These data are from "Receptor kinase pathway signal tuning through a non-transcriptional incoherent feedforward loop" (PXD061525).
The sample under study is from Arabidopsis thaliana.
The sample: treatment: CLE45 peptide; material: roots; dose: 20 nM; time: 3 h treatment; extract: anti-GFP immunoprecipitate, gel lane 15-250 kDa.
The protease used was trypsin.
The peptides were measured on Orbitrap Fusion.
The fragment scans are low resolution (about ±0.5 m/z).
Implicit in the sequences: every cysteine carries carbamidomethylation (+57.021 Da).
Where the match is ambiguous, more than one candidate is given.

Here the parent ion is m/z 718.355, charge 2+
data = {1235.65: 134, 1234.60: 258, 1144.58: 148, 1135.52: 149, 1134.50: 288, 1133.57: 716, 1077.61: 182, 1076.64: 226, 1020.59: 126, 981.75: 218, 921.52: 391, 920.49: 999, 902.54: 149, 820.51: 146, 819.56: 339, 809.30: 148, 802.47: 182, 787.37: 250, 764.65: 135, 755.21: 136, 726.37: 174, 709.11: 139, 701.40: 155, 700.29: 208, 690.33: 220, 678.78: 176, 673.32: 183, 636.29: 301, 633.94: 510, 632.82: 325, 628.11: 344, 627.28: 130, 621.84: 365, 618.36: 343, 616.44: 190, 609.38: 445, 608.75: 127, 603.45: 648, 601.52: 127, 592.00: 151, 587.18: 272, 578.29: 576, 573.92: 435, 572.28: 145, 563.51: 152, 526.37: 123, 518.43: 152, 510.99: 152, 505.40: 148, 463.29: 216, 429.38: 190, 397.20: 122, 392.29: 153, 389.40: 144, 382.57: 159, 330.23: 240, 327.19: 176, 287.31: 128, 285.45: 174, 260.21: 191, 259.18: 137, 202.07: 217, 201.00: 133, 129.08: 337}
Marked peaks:
y4	392.29
y5	463.29
y7	690.33
y8	819.56
y9	920.49
y11	1076.64
y12	1133.57
y13	1234.60
b2	202.07
y1-H2O	129.08
y7-NH3	673.32
y8 isotope	820.51
y9 isotope	921.52
y11 isotope	1077.61
y12 isotope	1134.50
y13 isotope	1235.65
Likeliest peptide: NSTGGVTENLAGTSK (prob. 99%)
Mods: none | Formula: C57H98N18O25 | Backbone bonds with an ion: 8 of 14 | Organism: Arabidopsis thaliana